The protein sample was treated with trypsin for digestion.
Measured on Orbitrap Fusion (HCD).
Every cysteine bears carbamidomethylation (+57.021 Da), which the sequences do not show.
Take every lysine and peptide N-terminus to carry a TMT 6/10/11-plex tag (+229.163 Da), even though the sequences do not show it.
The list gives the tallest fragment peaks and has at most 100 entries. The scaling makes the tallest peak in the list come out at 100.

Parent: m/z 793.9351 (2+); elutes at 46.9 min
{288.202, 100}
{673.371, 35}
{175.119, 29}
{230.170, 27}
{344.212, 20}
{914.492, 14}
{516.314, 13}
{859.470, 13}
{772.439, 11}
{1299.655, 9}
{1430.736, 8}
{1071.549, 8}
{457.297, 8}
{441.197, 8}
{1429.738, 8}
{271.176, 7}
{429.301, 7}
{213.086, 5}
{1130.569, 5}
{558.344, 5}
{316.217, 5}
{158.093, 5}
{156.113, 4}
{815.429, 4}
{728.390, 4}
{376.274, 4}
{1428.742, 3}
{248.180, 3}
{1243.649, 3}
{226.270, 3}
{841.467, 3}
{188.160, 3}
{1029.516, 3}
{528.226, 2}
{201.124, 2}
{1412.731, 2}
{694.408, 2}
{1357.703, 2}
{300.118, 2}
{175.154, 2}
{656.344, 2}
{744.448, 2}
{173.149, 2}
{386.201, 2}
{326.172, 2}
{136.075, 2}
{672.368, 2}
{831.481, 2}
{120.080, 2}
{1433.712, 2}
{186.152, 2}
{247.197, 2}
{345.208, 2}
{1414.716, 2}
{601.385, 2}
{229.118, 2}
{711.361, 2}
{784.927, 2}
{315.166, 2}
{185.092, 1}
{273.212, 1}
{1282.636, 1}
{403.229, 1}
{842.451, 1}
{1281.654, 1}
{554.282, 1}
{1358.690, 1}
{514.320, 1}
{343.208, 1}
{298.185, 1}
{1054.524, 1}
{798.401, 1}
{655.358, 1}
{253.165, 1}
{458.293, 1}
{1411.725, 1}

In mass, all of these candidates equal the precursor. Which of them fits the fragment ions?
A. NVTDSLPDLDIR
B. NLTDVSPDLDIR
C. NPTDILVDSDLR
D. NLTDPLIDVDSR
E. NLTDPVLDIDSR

Best fit: B

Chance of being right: 99%
Peak identities:
m/z 175.12: y1
m/z 288.20: y2
m/z 403.23: y3
m/z 516.31: y4
m/z 728.39: y6
m/z 815.43: y7
m/z 914.49: y8
m/z 1029.52: y9
m/z 1130.57: y10
m/z 1243.65: y11
m/z 344.21: b1
m/z 457.30: b2
m/z 558.34: b3
m/z 673.37: b4
m/z 772.44: b5
m/z 859.47: b6
m/z 1071.55: b8
m/z 1299.66: b10
m/z 1412.73: b11
m/z 158.09: y1-NH3
m/z 271.18: y2-NH3
m/z 386.20: y3-NH3
m/z 711.36: y6-NH3
m/z 798.40: y7-NH3
m/z 655.36: b4-H2O
m/z 656.34: b4-NH3
m/z 841.47: b6-H2O
m/z 842.45: b6-NH3
m/z 1054.52: b8-NH3
m/z 1281.65: b10-H2O
m/z 1282.64: b10-NH3
m/z 316.22: a1
m/z 429.30: a2
m/z 744.45: a5
m/z 831.48: a6
m/z 784.93: prec-H2O²⁺
m/z 185.09: internal-SP
m/z 201.12: internal-DL-CO
m/z 213.09: internal-PD
m/z 229.12: internal-DL
m/z 300.12: internal-SPD
m/z 326.17: internal-PDL
m/z 441.20: internal-PDLD
m/z 554.28: internal-PDLDI
m/z 230.17: intact tag